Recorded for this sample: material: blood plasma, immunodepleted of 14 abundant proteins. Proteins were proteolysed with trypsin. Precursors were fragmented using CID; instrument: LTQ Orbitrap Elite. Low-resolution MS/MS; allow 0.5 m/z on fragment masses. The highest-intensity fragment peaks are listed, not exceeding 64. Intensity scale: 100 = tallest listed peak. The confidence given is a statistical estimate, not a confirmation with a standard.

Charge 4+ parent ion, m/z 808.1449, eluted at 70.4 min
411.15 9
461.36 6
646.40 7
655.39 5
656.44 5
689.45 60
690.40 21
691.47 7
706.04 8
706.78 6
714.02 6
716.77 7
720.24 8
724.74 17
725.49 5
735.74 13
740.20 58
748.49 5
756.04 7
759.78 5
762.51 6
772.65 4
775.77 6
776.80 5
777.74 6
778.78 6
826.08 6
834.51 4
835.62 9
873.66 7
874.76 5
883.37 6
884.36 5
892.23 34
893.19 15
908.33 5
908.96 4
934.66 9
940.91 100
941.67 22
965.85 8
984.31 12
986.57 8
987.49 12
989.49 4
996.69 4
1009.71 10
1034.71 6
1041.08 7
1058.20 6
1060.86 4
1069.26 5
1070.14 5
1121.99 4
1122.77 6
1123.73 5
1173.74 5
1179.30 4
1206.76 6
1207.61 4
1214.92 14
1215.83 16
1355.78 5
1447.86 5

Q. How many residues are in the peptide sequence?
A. The peptide has 28 residues.

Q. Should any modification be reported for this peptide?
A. Modified: yes (carbamidomethylation on C7 and carbamidomethylation on C12).

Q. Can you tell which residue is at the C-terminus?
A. It is lysine (K).

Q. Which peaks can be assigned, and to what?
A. 940.91 [b16(2+) or y25(3+)] | 689.45 [y6] | 892.23 [b15(2+)] | 690.40 [y6 13C] | 724.74 [y13(2+)] | 1214.92 [b21(2+)] | 735.74 [b12(2+)] | 984.31 [b17(2+)] | 987.49 [y9] | 1009.71 [y18-18(2+) or y27-17(3+)] | 934.66 [y25-18(3+)] | 411.15 [b3] | 835.62 [b14(2+)] | 873.66 [y8] | 461.36 [y4] | 1447.86 [y13] | 1069.26 [y19(2+)] | 655.39 [b11(2+)] | 1179.30 [b20(2+)]

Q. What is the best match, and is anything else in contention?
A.
* WSHPPSC(cam)IKTDC(cam)LSLPSFENAIPMGEKK [99%]